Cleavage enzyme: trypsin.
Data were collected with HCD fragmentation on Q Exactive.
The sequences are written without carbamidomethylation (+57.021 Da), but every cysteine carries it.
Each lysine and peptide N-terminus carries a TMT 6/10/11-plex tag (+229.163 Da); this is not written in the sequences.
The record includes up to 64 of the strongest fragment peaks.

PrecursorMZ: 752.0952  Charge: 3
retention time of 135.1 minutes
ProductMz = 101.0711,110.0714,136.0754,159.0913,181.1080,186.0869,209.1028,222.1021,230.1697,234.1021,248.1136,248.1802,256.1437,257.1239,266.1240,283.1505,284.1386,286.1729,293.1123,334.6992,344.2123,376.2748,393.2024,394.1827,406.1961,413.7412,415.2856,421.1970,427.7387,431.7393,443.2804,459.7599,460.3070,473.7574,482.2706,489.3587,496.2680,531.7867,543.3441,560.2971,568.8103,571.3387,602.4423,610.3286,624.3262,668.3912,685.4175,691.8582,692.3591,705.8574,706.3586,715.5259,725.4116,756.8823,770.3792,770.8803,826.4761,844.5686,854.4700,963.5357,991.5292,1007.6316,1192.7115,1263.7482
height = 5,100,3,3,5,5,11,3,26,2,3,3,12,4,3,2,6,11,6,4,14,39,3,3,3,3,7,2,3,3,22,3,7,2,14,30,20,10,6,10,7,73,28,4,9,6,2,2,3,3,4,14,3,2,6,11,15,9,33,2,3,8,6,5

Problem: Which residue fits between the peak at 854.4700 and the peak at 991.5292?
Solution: The difference is 137.0592, which corresponds to histidine (H), residue mass 137.0589.

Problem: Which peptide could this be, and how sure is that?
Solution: {"NVQPWHAGQYEILLK": "99%"}

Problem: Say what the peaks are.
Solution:
immonium Q: 101.0711
immonium H: 110.0714
immonium Y: 136.0754
immonium W: 159.0913
int HA-CO: 181.1080
int GQ: 186.0869
int HA: 209.1028
whole tag: 230.1697
int PW-CO: 256.1437
int AGQ: 257.1239
int HAG: 266.1240
int PW: 284.1386
int YE: 293.1123
b1: 344.2123
y1: 376.2748
int HAGQ: 394.1827
int YEI: 406.1961
a2: 415.2856
int PWH: 421.1970
b2: 443.2804
y2: 489.3587
b6++: 496.2680
b7++: 531.7867
a3: 543.3441
b8++: 560.2971
b3: 571.3387
y3: 602.4423
b9++: 624.3262
b4: 668.3912
b10++: 705.8574
b10++ isotope: 706.3586
y4: 715.5259
b11++: 770.3792
b11++ isotope: 770.8803
a5: 826.4761
y5: 844.5686
b5: 854.4700
a6: 963.5357
b6: 991.5292
y6: 1007.6316
y8: 1192.7115
y9: 1263.7482

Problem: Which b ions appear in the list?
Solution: b1, b2, b3, b4, b5, b6, b7, b8, b9, b10 and b11.

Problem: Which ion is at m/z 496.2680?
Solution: The peak at m/z 496.2680 is assigned to b6++, which represents the first 6 residues (NVQPWH), charge 2+.

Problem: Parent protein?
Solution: Myosin light chain kinase, smooth muscle (Mylk, Q6PDN3), residues 771 to 785.